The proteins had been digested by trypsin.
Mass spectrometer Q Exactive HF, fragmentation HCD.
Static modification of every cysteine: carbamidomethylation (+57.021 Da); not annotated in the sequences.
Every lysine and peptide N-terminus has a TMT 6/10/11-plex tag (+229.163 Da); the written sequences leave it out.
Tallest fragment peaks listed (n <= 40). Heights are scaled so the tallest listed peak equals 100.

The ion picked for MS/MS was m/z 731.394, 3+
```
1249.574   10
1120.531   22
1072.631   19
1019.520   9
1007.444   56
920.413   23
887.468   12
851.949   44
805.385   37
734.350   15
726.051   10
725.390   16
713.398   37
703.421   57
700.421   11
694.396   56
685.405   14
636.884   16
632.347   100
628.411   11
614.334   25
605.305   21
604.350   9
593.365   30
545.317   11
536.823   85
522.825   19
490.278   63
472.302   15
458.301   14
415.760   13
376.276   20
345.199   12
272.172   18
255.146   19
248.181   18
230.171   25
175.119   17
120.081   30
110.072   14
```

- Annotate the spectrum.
  F immonium (120.081); y(1) (175.119); intact tag (230.171); y(2)-NH3 (255.146); y(2) (272.172); b(5)^2+ (415.760); b(6)^2+ (472.302); y(4) (490.278); b(7)^2+ (536.823); b(8)^2+ (593.365); y(5) (605.305); b(9)^2+ (636.884); b(10)^2+ (694.396); parent-H2O^3+ (725.390); y(6) (734.350); y(7) (805.385); b(13)^2+ (851.949); b(14)^2+ (887.468); y(8) (920.413); y(9) (1007.444); b(7) (1072.631); y(10) (1120.531); y(11) (1249.574)

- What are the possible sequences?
  RPLFSLELSDAEDAFPR
ID confidence: 0.99

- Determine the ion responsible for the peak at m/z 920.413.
  The ion at m/z 920.413 is y(8), corresponding to the last 8 residues (DAEDAFPR), charge 1+.

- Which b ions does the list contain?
  b5, b6, b7, b8, b9, b10, b13 and b14.

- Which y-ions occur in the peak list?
  y1, y2, y4, y5, y6, y7, y8, y9, y10 and y11.